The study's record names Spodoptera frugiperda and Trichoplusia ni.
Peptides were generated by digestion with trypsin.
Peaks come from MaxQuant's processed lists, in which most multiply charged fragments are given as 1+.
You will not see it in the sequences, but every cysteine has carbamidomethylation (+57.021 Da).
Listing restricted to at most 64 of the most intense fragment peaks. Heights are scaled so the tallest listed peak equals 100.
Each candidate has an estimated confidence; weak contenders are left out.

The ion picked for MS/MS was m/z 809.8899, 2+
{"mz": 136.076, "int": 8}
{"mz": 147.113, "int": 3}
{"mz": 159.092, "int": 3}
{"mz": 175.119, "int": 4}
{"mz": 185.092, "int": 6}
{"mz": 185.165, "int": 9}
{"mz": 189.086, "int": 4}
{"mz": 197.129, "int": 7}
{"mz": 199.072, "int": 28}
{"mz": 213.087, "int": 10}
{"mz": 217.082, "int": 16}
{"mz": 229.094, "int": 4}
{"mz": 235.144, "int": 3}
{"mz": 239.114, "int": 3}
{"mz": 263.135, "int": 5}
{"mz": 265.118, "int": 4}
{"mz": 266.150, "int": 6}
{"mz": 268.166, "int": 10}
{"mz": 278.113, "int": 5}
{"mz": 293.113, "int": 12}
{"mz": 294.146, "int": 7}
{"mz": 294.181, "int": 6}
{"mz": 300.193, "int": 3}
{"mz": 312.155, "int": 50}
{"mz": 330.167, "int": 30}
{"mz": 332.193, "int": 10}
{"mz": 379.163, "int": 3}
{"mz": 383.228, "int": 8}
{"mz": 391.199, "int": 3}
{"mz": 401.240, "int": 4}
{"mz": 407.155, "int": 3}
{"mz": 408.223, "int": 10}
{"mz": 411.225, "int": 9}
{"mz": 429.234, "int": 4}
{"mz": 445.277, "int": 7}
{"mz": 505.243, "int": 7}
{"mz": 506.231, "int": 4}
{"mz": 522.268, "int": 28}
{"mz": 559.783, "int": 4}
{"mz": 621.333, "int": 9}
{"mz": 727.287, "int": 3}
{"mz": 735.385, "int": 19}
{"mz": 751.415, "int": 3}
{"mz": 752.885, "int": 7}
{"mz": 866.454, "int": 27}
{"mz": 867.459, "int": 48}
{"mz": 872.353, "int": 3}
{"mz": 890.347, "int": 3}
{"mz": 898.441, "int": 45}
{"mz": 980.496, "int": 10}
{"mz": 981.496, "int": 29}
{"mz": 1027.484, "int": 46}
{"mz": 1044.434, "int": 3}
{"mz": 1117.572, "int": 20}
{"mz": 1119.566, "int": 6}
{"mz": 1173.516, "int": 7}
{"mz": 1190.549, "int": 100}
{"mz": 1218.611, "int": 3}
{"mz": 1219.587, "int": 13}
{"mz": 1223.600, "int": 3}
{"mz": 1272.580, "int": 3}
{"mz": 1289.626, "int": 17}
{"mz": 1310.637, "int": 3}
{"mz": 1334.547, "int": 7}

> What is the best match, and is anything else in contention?
  ESLVYEYNVNNFK | 99%

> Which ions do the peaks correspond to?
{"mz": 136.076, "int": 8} imm. Y
{"mz": 147.113, "int": 3} y1
{"mz": 159.092, "int": 3} none
{"mz": 175.119, "int": 4} none
{"mz": 185.092, "int": 6} none
{"mz": 185.165, "int": 9} none
{"mz": 189.086, "int": 4} a2
{"mz": 197.129, "int": 7} none
{"mz": 199.072, "int": 28} b2-H2O
{"mz": 213.087, "int": 10} none
{"mz": 217.082, "int": 16} b2
{"mz": 229.094, "int": 4} internal-NN
{"mz": 235.144, "int": 3} none
{"mz": 239.114, "int": 3} none
{"mz": 263.135, "int": 5} none
{"mz": 265.118, "int": 4} internal-YE-CO
{"mz": 266.150, "int": 6} none
{"mz": 268.166, "int": 10} none
{"mz": 278.113, "int": 5} internal-YN
{"mz": 293.113, "int": 12} internal-YE
{"mz": 294.146, "int": 7} none
{"mz": 294.181, "int": 6} y2
{"mz": 300.193, "int": 3} internal-SLV
{"mz": 312.155, "int": 50} b3-H2O
{"mz": 330.167, "int": 30} b3
{"mz": 332.193, "int": 10} none
{"mz": 379.163, "int": 3} none
{"mz": 383.228, "int": 8} none
{"mz": 391.199, "int": 3} y3-NH3
{"mz": 401.240, "int": 4} a4
{"mz": 407.155, "int": 3} internal-EYN
{"mz": 408.223, "int": 10} y3
{"mz": 411.225, "int": 9} b4-H2O
{"mz": 429.234, "int": 4} b4
{"mz": 445.277, "int": 7} none
{"mz": 505.243, "int": 7} y4-NH3
{"mz": 506.231, "int": 4} none
{"mz": 522.268, "int": 28} y4
{"mz": 559.783, "int": 4} none
{"mz": 621.333, "int": 9} y5
{"mz": 727.287, "int": 3} none
{"mz": 735.385, "int": 19} y6
{"mz": 751.415, "int": 3} none
{"mz": 752.885, "int": 7} none
{"mz": 866.454, "int": 27} none
{"mz": 867.459, "int": 48} none
{"mz": 872.353, "int": 3} none
{"mz": 890.347, "int": 3} none
{"mz": 898.441, "int": 45} y7
{"mz": 980.496, "int": 10} none
{"mz": 981.496, "int": 29} none
{"mz": 1027.484, "int": 46} y8
{"mz": 1044.434, "int": 3} none
{"mz": 1117.572, "int": 20} none
{"mz": 1119.566, "int": 6} none
{"mz": 1173.516, "int": 7} y9-NH3
{"mz": 1190.549, "int": 100} y9
{"mz": 1218.611, "int": 3} none
{"mz": 1219.587, "int": 13} none
{"mz": 1223.600, "int": 3} none
{"mz": 1272.580, "int": 3} y10-NH3
{"mz": 1289.626, "int": 17} y10
{"mz": 1310.637, "int": 3} none
{"mz": 1334.547, "int": 7} none

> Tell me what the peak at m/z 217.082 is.
m/z: 217.082 | Ion: b2 | Description: the first 2 residues (ES), charge 1+

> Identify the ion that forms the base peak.
For m/z 1190.549, the assignment is y9: the last 9 residues (YEYNVNNFK), charge 1+.